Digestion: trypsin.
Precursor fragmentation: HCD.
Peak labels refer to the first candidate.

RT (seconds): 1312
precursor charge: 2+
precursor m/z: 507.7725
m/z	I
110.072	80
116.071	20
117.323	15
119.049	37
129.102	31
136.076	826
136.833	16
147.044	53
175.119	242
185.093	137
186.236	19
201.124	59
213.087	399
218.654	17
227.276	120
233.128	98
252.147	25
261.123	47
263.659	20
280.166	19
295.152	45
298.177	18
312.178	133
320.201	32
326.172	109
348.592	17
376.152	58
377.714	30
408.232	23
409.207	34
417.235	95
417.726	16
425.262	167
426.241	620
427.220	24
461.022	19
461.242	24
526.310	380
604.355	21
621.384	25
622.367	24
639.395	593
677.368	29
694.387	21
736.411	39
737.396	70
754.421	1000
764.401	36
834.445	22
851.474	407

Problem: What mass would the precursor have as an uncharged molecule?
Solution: 1013.530 Da, i.e. (m/z − 1.00728) × 2.

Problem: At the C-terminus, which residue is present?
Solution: Arginine, written R.

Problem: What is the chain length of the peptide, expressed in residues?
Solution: The peptide is 8 residues long.

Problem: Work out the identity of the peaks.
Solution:
m/z 110.07: imm. H
m/z 136.08: imm. Y
m/z 175.12: y1
m/z 185.09: internal-PD-CO
m/z 213.09: internal-PD
m/z 233.13: a2
m/z 261.12: b2
m/z 263.66: y4^2+
m/z 295.15: y2-NH3
m/z 312.18: y2
m/z 320.20: y5^2+
m/z 326.17: internal-PDL
m/z 376.15: b3
m/z 377.71: y6^2+
m/z 408.23: y3-NH3
m/z 417.24: y7-H2O^2+
m/z 417.73: y7-NH3^2+
m/z 425.26: y3
m/z 426.24: y7^2+
m/z 427.22: internal-PDLT
m/z 526.31: y4
m/z 621.38: y5-H2O
m/z 622.37: y5-NH3
m/z 639.40: y5
m/z 736.41: y6-H2O
m/z 737.40: y6-NH3
m/z 754.42: y6
m/z 834.45: y7-NH3
m/z 851.47: y7

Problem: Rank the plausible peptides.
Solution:
1. YPDLTLHR (confidence 99%)

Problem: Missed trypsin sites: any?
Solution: Zero missed sites.

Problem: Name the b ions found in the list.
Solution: b2 and b3.

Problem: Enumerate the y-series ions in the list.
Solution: y1, y2, y3, y4, y5, y6 and y7.